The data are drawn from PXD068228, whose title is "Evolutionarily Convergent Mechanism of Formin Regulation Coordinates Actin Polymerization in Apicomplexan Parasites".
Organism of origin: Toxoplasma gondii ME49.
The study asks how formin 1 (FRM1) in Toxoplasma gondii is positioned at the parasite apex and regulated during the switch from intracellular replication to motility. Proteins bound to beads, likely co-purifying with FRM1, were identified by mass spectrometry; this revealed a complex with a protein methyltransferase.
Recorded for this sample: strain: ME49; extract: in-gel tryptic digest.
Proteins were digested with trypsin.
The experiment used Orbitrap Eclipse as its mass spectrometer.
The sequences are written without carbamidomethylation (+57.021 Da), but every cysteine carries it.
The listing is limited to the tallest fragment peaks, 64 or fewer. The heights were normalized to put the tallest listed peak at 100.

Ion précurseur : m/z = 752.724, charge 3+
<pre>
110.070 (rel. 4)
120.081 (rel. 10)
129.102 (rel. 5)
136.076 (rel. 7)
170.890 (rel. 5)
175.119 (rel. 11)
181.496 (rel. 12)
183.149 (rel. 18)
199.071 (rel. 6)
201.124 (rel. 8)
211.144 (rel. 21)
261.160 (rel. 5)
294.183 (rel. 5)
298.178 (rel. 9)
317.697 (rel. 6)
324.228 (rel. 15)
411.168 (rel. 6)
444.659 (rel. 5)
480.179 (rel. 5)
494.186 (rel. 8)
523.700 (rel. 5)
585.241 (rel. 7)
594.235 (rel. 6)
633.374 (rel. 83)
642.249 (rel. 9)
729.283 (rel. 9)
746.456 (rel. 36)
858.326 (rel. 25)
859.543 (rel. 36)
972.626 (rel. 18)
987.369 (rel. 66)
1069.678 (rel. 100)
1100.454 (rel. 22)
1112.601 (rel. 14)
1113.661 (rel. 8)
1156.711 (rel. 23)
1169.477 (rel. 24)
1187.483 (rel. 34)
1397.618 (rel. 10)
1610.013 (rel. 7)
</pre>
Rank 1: HGESSGSSEELSPLLLPLTFR 0.99
Modified residues: none
Theoretical neutral mass: 2255.1434 Da
Bonds covered: 12 of 20
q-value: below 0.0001
From protein: Uncharacterized protein (TGME49_265090, S8F2J8)
Location: 1784-1804
Species: Toxoplasma gondii
Neutral mass: 2255.150 Da
Order taken from the database: H1-S4, S5-S7, P17-F20
Fragment ions:
ion	m/z
H immonium	110.07
F immonium	120.08
y1	175.12
internal-PL-28	183.15
internal-LS	201.12
internal-PL	211.14
internal-LSP	298.18
internal-PLL	324.23
b4	411.17
b5-18	480.18
b10^2	494.19
b12-18^2	585.24
y5	633.37
b7	642.25
b8	729.28
y6	746.46
b9	858.33
y7	859.54
y8	972.63
b10	987.37
y9	1069.68
b11	1100.45
y10	1156.71
b12-18	1169.48
b12	1187.48
b14	1397.62